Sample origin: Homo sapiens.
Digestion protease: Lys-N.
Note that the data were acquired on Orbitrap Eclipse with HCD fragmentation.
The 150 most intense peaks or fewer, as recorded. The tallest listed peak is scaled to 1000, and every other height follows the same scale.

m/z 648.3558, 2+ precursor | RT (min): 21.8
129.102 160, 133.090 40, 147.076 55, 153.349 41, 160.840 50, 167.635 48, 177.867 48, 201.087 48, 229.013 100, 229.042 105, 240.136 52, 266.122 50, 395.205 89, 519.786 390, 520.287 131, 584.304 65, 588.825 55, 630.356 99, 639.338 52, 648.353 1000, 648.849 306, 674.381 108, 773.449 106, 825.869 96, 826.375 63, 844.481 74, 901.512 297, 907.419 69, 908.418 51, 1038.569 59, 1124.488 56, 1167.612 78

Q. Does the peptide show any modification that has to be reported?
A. No, none to report.

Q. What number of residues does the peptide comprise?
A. The peptide has 12 residues.

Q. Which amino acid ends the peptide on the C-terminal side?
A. That is threonine (T).

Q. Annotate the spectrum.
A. b2-H2O = 240.136 | internal HGA = 266.122 | b3 = 395.205 | y10^2+ = 519.786 | y10^2+ isotope = 520.287 | y11^2+ = 584.304 | b11^2+ = 588.825 | precursor-H2O^2+ = 639.338 | precursor^2+ = 648.353 | precursor^2+ isotope = 648.849 | y6 = 674.381 | y7 = 773.449 | y8 = 844.481 | y9 = 901.512 | y10 = 1038.569 | y11 = 1167.612

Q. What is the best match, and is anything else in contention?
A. KEHGAVAVERVT
P(correct): 99%

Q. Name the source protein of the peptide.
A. NSFL1 cofactor p47 (NSFL1C, Q9UNZ2), residues 127 to 138.

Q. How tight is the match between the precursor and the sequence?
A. The calculated m/z comes out at 648.3570, for an error of -1.8 ppm.

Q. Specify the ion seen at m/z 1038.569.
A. You are looking at y10 at m/z 1038.569, which corresponds to the last 10 residues (HGAVAVERVT), charge 1+.